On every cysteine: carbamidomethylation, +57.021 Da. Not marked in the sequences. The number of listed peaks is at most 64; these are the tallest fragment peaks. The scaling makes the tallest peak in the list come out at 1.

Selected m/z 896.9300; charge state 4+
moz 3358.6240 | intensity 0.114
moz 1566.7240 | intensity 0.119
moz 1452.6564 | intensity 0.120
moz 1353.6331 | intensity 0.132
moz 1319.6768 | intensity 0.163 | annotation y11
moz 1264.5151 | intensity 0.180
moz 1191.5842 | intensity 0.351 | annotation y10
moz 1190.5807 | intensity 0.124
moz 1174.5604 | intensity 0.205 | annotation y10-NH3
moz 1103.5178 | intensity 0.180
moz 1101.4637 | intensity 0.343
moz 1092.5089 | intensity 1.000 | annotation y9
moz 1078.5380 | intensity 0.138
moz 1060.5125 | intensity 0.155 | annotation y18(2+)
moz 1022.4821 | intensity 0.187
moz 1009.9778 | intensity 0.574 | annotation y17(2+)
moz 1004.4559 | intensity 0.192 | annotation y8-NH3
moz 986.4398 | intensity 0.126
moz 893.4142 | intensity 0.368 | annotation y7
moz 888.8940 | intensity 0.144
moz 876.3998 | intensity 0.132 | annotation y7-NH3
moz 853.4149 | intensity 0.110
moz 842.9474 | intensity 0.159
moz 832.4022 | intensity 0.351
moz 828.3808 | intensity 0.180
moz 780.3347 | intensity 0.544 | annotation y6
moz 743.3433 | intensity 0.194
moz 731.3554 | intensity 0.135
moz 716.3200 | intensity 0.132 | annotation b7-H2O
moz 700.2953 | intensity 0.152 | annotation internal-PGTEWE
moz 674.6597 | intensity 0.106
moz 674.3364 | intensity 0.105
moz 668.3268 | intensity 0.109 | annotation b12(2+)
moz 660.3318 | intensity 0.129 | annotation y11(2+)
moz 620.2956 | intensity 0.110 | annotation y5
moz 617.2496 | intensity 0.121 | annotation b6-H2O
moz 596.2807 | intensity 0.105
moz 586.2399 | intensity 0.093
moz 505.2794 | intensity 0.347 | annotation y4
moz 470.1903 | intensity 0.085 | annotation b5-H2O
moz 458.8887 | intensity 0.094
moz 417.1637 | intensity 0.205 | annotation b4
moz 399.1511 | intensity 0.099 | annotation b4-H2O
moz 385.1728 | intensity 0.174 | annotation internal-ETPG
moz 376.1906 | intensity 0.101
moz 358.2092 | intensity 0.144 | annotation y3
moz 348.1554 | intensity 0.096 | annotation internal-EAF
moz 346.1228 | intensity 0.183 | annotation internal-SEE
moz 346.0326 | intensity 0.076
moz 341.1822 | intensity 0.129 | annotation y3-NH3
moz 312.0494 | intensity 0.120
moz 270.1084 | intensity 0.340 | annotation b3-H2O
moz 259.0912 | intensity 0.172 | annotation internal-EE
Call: ASEEAFVKESKEETPGTEWEKVAQLCDFNPK at M+1
Assignment confidence: highly likely, 90%
Mods: only the fixed ones
Monoisotopic mass: 3582.6824 Da
Bond coverage: 12 of 30
Species: Homo sapiens
Neutral mass: 3583.691 Da (M+1 peak)
Order not fixed by the main ion series: A1-E4, A5-E12, P15-E20, A23-Q24, N29-K31

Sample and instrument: Organism of origin: Homo sapiens. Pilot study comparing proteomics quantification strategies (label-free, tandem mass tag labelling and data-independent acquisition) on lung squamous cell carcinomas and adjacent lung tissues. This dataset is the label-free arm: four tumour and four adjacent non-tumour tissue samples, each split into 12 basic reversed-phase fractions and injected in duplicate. Conditions of this sample: material: lung tissue; clinical group: lung squamous cell carcinoma tumor; method: label-free LC-MS/MS, Q Exactive, basic reversed-phase fractionation; fraction: bRPLC fraction 05. The method of fragmentation was HCD.